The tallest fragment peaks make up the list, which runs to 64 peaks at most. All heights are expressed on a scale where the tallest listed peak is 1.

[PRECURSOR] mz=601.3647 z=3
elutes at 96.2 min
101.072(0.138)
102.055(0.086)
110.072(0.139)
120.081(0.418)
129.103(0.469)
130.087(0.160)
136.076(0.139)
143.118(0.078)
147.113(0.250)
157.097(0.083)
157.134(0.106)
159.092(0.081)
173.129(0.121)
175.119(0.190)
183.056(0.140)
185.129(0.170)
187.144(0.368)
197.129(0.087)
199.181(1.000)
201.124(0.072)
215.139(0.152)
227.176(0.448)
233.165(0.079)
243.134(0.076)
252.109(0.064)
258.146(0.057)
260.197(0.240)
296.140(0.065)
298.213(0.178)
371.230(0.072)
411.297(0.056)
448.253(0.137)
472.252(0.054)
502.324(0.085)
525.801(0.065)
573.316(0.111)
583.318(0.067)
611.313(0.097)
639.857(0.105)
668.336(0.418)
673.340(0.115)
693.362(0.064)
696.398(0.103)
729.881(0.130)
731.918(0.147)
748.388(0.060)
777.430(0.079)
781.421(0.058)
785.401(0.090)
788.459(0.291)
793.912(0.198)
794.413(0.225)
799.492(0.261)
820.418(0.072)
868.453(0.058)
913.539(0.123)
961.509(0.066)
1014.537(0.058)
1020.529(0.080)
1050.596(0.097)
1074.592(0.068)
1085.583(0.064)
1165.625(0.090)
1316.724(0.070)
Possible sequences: {"IILAILDHNPSILEIK": "99%"}
Modified residues: none; Precursor error: +0.5 ppm; Intensity explained: 47%; Species: Homo sapiens; Stretches of unproven order: P10-I12, L13-E14
Explained peaks: y1 147.113; y2 260.197; y4 502.324; y7 799.492; y8 913.539; y9 1050.596; y9²⁺ 525.801; y10 1165.625; y10²⁺ 583.318; y11²⁺ 639.857; y12²⁺ 696.398; y13²⁺ 731.918; y14²⁺ 788.459; b2 227.176; b4 411.297; y1-H2O 129.103; y1-NH3 130.087; y3-H2O 371.230; a2 199.181; internal-ILA 298.213; imm(E) 102.055; imm(H) 110.072

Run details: Sample origin: Homo sapiens. Recorded for this sample: material: bladder tissue; method: LC-MS/MS, Q Exactive HF. Protein cleavage by trypsin. Which fragmentation method? HCD.